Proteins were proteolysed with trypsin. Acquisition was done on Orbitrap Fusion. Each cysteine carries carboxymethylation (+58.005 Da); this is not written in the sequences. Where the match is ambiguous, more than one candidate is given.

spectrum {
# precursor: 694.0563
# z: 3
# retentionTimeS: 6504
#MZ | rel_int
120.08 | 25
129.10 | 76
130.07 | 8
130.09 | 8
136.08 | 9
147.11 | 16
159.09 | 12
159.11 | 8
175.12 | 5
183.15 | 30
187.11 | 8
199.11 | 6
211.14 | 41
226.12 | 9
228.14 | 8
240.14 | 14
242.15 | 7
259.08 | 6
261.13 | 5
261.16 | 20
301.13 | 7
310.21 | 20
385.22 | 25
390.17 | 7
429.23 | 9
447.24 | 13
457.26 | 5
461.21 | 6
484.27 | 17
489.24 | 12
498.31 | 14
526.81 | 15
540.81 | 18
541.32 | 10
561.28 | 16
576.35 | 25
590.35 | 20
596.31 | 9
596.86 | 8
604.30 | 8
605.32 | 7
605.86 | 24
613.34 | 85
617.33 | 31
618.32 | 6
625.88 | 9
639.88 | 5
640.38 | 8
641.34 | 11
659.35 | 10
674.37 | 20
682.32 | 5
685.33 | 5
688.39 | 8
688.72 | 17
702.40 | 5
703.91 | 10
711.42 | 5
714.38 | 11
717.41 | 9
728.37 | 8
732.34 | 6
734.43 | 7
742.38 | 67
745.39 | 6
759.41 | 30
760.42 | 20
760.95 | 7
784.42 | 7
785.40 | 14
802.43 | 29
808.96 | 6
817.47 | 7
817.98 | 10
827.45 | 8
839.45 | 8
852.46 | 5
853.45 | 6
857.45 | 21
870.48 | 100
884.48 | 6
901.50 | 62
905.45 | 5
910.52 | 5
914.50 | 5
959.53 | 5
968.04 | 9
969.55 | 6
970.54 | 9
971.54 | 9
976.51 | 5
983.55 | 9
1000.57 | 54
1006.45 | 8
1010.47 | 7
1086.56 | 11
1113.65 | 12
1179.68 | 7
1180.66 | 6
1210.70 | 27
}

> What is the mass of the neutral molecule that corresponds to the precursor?
2079.147 Da, which is the difference m/z − 1.00728 multiplied by 3.

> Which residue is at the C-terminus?
K, that is, lysine.

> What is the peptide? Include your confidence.
  RLDIDEKPLVVQLNWNK | 0.99

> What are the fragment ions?
129.10 [y1-H2O], 130.09 [y1-NH3], 147.11 [y1], 159.09 [imm(W)], 183.15 [internal PL-CO], 211.14 [internal PL], 228.14 [internal VQ], 242.15 [internal QL], 261.16 [y2], 310.21 [internal PLV], 385.22 [b3], 429.23 [y3-H2O], 447.24 [y3], 484.27 [b8^2], 498.31 [b4], 540.81 [b9^2], 561.28 [y4], 590.35 [b10^2], 596.31 [b5-NH3], 605.86 [y10^2], 613.34 [b5], 639.88 [b11^2], 674.37 [y5], 688.39 [precursor-NH3^3], 688.72 [precursor-NH3^3 13C], 703.91 [b12^2], 714.38 [a6], 734.43 [y12^2], 742.38 [b6], 785.40 [y6-NH3], 802.43 [y6], 808.96 [b14-NH3^2], 817.47 [b14^2], 817.98 [b14^2 13C], 852.46 [b7-H2O], 853.45 [b7-NH3], 870.48 [b7], 884.48 [y7-NH3], 901.50 [y7], 910.52 [b15^2], 983.55 [y8-NH3], 1000.57 [y8], 1113.65 [y9], 1179.68 [b10], 1210.70 [y10]

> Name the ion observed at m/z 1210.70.
Identity of m/z 1210.70: y10 - the last 10 residues (PLVVQLNWNK), charge 1+.

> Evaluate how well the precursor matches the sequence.
Calc. m/z 694.0565, error -0.3 ppm.

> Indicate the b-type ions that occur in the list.
b3, b4, b5, b6, b7, b8, b9, b10, b11, b12, b14 and b15.

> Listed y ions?
y1, y2, y3, y4, y5, y6, y7, y8, y9, y10 and y12.